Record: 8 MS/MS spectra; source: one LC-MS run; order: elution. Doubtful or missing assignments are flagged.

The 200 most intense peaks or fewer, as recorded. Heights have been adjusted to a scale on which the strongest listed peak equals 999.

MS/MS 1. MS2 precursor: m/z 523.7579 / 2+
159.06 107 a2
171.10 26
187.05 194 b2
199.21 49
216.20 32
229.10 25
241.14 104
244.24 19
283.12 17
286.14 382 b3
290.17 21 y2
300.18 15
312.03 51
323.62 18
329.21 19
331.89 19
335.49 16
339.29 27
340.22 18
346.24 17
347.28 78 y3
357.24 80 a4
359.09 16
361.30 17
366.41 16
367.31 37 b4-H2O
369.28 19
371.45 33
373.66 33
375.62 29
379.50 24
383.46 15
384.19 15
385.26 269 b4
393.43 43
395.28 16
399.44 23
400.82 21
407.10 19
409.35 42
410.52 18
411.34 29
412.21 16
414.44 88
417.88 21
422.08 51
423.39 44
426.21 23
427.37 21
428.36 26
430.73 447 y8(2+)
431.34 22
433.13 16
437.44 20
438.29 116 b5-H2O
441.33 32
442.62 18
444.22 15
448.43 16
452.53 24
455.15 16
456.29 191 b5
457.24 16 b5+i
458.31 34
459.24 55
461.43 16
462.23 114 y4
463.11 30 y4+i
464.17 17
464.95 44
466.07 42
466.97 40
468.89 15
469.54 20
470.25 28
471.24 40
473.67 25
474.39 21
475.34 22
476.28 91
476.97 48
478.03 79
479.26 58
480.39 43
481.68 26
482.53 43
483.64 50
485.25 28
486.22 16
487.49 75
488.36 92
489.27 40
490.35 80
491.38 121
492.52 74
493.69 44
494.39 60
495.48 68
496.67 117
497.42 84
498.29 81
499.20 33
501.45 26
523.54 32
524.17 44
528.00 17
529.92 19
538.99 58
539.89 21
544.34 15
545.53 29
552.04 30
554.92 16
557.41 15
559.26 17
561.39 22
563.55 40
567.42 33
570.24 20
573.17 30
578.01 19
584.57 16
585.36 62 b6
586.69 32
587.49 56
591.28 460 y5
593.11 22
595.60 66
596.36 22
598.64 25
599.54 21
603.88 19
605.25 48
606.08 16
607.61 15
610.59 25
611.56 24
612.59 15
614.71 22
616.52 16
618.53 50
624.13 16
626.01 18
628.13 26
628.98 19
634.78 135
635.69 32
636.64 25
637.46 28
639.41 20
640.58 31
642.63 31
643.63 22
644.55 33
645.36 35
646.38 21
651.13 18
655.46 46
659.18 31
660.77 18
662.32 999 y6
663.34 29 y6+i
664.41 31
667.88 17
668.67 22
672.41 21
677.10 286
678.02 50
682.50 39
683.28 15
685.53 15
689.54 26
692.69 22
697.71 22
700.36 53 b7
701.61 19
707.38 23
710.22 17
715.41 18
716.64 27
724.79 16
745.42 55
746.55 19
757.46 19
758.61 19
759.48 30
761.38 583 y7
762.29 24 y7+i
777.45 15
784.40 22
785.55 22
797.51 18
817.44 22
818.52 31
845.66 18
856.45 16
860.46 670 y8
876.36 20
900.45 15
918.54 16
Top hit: SVVVAEDGS(fo)R (prob. 85%) / anything else (prob. 15%)

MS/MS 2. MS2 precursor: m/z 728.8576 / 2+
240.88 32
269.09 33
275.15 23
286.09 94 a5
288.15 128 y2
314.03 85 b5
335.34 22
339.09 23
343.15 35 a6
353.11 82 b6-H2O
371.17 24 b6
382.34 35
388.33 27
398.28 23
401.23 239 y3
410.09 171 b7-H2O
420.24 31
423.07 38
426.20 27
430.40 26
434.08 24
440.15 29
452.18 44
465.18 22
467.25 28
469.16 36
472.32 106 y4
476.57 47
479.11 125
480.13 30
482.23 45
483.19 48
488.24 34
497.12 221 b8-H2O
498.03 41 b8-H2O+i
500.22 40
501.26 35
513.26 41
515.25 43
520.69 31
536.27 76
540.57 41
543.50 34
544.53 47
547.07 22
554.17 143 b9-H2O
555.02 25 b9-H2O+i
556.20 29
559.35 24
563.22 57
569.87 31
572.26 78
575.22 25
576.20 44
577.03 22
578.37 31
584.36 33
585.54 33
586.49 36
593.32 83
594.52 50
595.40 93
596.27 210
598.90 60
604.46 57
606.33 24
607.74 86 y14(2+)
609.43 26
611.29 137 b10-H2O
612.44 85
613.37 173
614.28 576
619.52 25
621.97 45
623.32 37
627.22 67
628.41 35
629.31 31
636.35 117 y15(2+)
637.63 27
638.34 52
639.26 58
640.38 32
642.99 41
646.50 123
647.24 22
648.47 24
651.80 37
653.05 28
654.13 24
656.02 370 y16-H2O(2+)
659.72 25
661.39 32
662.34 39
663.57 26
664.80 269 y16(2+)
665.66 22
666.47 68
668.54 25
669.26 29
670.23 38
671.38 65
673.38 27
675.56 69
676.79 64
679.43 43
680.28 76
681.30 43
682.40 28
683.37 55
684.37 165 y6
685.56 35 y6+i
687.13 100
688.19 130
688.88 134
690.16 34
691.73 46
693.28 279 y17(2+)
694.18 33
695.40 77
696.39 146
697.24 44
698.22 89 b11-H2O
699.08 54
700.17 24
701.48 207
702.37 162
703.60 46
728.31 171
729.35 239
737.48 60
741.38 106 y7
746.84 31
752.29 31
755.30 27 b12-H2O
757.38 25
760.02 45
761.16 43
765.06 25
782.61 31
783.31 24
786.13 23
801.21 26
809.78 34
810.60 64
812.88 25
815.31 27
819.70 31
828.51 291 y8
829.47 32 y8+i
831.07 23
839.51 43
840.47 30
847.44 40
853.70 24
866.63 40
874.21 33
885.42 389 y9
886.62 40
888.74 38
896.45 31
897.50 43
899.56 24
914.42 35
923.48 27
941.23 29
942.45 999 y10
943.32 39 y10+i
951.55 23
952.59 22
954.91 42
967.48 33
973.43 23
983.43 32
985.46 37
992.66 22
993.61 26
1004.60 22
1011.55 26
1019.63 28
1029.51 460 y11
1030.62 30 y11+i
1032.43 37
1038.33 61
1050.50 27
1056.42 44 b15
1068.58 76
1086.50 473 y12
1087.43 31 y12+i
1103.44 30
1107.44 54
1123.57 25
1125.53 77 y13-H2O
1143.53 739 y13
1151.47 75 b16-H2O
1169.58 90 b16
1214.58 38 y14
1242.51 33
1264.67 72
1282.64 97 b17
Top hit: AGGGAGGSGGSGPS(fo)AILR (prob. 80%) / AGGGAGGSGGS(fo)GPSAILR (prob. 5%) / anything else (prob. 15%)

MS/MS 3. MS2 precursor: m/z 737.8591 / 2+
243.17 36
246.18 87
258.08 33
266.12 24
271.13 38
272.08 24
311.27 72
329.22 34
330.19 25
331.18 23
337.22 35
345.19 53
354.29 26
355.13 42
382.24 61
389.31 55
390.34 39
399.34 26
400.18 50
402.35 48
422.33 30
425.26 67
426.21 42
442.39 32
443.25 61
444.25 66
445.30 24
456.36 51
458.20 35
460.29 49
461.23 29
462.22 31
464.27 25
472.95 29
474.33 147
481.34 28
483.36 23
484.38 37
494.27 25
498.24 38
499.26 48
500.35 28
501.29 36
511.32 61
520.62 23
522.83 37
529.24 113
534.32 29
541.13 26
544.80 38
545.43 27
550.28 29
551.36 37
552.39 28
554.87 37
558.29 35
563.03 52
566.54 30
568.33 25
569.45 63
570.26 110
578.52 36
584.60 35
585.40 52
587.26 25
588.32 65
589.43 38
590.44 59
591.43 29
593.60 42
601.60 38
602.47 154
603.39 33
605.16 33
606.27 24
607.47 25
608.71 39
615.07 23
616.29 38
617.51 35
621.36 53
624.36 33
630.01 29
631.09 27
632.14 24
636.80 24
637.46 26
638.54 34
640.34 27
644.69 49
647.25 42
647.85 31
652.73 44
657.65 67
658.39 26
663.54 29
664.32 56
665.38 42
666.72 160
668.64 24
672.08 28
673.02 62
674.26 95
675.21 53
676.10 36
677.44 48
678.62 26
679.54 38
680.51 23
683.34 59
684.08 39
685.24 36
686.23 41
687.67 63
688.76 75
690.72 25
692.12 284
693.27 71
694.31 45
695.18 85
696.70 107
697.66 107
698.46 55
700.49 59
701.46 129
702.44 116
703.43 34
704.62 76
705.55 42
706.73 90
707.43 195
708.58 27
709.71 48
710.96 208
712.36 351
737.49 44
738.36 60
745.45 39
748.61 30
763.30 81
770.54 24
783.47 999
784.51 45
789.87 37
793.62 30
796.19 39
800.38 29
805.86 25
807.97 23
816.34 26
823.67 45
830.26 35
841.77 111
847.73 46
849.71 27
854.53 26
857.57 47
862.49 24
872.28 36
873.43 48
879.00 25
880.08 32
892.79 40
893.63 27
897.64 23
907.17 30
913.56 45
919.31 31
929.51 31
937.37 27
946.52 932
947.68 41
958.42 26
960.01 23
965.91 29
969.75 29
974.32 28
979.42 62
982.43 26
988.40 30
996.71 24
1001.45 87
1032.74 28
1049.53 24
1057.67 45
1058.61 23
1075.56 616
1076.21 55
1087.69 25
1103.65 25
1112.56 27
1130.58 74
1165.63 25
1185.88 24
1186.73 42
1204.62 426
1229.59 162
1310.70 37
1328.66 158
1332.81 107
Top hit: no peptide assigned

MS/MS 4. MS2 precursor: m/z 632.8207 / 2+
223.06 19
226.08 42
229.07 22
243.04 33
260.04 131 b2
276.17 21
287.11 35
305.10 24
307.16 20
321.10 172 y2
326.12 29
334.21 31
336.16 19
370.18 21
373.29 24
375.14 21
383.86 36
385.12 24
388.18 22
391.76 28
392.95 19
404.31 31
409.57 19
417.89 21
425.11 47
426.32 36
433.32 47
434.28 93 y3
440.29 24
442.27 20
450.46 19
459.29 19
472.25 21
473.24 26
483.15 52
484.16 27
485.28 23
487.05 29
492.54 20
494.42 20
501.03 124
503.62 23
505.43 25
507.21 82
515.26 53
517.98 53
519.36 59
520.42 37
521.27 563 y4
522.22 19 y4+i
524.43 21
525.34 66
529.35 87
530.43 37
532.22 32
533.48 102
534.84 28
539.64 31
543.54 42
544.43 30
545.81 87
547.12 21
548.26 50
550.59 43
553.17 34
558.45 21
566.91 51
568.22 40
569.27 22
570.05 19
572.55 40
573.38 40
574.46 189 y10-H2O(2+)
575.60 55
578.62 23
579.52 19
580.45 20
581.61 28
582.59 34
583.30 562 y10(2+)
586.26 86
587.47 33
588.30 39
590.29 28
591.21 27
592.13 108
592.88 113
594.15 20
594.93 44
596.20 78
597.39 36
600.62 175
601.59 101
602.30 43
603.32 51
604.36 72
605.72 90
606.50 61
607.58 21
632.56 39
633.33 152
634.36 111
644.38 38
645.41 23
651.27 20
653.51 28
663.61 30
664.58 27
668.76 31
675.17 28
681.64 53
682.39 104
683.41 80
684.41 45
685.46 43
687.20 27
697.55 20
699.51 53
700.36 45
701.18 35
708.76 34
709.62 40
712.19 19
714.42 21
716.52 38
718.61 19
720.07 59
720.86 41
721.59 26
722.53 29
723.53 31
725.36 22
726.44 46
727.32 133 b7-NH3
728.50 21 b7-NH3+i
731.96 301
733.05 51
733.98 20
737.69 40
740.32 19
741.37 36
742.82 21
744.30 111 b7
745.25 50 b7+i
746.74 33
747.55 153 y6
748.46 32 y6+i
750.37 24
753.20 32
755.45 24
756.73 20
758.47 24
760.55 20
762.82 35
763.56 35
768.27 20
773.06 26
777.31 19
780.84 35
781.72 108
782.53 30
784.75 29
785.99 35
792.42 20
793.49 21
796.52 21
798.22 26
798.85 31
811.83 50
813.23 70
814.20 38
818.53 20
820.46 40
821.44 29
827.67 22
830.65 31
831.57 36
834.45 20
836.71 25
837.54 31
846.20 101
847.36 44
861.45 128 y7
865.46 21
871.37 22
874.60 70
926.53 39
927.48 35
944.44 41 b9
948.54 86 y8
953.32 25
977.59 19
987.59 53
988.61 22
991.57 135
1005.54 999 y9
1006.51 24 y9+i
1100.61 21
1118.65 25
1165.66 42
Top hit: VC(cam)GSNLLSIC(pam)K (prob. 75%) / anything else (prob. 25%)

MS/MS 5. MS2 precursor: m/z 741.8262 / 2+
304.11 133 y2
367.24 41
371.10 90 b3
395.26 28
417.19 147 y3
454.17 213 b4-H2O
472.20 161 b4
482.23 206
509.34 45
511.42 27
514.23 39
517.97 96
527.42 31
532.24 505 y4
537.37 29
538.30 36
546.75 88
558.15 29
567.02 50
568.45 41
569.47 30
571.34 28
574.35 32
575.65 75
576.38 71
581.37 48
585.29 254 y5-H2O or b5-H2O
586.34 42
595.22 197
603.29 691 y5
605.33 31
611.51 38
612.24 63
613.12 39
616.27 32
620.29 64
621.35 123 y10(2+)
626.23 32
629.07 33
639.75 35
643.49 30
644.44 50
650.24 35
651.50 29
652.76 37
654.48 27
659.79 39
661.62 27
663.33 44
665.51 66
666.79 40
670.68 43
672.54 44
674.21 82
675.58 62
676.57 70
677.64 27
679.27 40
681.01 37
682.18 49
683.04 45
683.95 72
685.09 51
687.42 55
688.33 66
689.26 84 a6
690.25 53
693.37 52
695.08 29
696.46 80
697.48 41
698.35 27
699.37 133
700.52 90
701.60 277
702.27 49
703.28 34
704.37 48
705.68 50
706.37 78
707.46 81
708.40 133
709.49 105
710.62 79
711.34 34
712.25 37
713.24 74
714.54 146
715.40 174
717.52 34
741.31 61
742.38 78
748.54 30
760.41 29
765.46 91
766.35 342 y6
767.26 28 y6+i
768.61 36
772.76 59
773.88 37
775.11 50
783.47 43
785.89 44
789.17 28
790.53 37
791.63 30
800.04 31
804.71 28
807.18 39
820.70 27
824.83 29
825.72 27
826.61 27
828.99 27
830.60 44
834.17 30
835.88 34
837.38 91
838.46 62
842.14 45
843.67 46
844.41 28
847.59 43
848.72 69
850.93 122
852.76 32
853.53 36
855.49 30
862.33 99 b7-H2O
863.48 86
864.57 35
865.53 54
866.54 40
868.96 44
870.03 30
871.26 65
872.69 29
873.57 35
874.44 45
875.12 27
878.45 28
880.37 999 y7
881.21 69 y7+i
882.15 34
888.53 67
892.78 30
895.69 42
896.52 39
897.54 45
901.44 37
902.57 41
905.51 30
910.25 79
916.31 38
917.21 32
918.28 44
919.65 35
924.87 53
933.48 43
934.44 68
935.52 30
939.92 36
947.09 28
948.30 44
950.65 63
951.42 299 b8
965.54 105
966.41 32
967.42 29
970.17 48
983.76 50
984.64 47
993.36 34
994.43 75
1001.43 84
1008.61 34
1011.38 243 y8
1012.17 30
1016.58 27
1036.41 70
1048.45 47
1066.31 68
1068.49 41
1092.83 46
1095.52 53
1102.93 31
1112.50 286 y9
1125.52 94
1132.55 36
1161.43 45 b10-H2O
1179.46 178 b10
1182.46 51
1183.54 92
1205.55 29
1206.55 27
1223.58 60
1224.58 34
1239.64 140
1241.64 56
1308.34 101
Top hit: (fo)-NVETMNYADIER (prob. 90%)

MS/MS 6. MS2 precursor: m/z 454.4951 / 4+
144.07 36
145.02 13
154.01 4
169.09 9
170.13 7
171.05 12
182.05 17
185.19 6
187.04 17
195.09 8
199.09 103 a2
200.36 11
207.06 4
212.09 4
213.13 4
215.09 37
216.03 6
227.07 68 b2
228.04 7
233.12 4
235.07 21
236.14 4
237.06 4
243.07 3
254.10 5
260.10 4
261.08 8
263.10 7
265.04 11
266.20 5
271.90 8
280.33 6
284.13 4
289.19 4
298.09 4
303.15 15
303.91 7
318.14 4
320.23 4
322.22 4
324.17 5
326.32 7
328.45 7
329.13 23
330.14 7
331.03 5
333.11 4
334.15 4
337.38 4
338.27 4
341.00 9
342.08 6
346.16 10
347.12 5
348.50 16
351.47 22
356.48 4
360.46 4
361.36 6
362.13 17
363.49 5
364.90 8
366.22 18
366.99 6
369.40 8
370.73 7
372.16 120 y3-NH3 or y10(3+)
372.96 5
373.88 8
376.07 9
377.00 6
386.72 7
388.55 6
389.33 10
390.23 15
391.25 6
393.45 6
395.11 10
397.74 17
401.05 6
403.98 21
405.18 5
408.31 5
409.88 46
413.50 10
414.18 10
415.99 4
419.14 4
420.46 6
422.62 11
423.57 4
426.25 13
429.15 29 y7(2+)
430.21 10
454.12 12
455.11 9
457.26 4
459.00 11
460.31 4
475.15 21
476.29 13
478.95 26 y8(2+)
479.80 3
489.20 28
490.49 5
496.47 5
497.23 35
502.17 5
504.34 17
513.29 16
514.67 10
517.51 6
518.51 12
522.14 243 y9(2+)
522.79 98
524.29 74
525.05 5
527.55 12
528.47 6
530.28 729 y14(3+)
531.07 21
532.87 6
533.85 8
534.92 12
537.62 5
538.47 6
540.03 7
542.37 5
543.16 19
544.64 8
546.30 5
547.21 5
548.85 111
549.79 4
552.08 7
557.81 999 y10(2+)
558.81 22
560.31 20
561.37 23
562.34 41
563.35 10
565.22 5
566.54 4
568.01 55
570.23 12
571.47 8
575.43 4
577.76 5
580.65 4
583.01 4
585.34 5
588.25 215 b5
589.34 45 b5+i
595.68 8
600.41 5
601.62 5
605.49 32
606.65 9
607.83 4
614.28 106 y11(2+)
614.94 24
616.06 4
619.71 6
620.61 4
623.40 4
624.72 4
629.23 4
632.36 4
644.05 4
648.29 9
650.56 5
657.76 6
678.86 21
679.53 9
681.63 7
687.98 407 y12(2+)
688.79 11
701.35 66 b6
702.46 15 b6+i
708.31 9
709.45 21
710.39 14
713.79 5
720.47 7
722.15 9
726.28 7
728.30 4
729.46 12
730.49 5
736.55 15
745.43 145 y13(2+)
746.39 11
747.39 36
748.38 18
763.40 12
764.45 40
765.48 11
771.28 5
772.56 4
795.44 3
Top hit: LIVDFLASVHN(deam)TDNKK (prob. 75%) / LIVDFLASVHNTDN(deam)KK (prob. 15%)

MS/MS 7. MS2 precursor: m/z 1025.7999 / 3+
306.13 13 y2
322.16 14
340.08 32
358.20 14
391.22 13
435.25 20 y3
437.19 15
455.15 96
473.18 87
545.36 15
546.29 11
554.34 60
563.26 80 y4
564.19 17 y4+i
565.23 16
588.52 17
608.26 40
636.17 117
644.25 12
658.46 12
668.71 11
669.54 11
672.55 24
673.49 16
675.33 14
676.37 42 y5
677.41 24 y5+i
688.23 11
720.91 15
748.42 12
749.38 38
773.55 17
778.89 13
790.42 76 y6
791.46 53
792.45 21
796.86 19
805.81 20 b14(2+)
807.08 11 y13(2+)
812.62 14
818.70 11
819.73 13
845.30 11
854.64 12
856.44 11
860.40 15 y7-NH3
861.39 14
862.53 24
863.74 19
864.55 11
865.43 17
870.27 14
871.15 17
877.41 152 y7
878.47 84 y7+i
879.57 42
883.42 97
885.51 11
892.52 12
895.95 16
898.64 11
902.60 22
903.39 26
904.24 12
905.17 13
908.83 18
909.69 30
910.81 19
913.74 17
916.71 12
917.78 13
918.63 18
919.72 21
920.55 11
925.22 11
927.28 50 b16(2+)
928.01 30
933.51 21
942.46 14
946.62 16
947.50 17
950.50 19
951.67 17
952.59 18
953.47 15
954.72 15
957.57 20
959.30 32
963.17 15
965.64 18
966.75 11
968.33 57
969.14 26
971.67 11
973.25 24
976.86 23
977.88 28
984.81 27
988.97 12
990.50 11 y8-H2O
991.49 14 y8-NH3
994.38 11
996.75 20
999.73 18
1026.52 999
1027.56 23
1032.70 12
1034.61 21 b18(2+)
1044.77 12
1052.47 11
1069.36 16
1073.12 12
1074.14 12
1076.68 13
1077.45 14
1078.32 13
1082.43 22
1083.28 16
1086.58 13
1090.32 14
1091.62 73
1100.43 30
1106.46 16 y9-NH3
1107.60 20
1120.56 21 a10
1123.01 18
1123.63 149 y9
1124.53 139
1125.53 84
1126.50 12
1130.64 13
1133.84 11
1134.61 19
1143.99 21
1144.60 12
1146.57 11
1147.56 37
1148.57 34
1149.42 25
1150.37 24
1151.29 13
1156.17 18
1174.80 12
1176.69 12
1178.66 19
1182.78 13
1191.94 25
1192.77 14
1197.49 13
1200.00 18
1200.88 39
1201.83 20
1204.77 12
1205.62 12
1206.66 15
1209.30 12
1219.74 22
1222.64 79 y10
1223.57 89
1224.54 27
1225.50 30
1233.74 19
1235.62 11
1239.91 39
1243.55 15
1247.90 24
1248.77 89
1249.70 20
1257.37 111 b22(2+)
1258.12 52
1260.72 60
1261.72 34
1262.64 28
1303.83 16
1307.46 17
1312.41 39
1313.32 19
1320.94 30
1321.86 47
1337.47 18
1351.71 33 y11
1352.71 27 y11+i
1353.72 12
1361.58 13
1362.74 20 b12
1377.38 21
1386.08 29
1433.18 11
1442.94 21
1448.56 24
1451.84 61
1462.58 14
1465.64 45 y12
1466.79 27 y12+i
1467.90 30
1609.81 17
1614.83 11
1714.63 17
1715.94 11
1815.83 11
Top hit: LKEAQN(deam)TC(cam)AMLTTFNEVDMSNIQEMR (prob. 45%) / LKEAQ(deam)NTC(cam)AMLTTFNEVDMSNIQEMR (prob. 20%) / LKEAQNTC(cam)AMLTTFN(deam)EVDMSNIQEMR (prob. 15%) / anything else (prob. 20%)

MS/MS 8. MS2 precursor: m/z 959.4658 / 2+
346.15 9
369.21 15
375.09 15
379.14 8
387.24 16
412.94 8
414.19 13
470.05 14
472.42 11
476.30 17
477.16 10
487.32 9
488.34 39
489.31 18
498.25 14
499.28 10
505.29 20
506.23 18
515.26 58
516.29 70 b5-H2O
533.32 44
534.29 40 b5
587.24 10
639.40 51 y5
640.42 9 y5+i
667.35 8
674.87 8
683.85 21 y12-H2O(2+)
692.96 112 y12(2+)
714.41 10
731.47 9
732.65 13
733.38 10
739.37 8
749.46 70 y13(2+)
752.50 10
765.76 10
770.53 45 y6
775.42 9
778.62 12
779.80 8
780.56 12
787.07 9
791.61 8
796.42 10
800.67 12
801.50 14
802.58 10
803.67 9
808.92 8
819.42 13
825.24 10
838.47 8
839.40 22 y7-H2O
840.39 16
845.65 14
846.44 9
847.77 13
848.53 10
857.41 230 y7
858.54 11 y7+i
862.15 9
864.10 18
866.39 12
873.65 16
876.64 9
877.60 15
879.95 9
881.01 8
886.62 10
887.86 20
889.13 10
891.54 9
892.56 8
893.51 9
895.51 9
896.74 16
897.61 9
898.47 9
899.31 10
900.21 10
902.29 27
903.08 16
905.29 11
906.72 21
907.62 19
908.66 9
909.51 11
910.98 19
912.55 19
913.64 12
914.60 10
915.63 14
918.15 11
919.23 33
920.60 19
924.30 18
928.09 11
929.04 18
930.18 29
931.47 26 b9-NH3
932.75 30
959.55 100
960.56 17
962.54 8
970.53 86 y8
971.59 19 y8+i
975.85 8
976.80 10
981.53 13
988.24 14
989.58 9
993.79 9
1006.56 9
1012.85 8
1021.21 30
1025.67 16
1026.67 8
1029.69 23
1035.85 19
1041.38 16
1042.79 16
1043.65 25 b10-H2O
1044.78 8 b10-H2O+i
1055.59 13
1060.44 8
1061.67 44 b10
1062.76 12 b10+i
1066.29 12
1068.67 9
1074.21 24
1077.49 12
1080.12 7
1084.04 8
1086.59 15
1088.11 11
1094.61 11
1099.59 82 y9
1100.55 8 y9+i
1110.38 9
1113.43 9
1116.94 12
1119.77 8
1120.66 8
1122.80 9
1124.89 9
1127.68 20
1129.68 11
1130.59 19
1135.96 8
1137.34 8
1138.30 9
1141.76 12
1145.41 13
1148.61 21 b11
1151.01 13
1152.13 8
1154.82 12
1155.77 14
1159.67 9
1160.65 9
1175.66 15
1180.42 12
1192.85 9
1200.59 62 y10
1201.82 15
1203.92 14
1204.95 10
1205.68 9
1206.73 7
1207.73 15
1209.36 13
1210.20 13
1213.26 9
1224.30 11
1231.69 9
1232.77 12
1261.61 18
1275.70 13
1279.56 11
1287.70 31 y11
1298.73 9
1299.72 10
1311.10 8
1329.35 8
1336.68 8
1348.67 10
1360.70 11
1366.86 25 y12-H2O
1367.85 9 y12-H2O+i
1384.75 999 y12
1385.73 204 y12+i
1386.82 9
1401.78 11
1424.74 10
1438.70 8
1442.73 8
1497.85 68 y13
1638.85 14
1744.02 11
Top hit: GFN(deam)TLPSTEISMYTLSR (prob. 95%)

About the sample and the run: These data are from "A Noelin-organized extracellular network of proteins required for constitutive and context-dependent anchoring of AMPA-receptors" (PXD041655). The study covers Mus musculus and Rattus norvegicus. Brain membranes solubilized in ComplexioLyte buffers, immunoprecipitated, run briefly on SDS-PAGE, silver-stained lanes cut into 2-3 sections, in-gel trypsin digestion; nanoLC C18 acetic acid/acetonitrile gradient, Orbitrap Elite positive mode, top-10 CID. Recorded for this sample: method: Orbitrap Elite, nanoLC-MS/MS, CID top-10, positive; genotype: wild type; treatment: affinity purification with anti-GluA1-4 antibody mix. Digestion of the proteins employed trypsin. Which fragmentation method? CID. MS2 resolution: low (0.5 m/z tolerance).